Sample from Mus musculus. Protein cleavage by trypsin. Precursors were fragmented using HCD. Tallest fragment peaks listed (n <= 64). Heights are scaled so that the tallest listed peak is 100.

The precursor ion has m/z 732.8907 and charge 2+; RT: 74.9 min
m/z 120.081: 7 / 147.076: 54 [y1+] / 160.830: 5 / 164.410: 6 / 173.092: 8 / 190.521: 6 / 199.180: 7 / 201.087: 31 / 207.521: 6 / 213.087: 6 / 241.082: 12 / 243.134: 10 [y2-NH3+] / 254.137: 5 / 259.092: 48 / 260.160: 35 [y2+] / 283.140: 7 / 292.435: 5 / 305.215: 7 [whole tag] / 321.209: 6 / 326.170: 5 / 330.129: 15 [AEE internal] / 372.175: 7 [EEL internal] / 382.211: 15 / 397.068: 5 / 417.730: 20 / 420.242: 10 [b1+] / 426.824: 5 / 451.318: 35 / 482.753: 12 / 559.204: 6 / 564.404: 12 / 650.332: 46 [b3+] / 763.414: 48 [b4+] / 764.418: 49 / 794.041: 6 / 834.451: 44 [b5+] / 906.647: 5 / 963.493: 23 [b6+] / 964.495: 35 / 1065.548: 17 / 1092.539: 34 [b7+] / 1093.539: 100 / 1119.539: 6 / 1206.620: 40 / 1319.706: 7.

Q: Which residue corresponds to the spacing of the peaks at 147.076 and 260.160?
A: Observed 113.084, residue mass 113.084, matched to leucine or isoleucine (L/I).

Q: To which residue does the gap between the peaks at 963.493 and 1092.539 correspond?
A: The gap is 129.046, which matches glutamate (E), residue mass 129.043.

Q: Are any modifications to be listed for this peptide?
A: Yes, specifically a TMTpro tag on the N-terminus.

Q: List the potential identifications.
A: [TMTpro]-DTELAEELLQ, 99%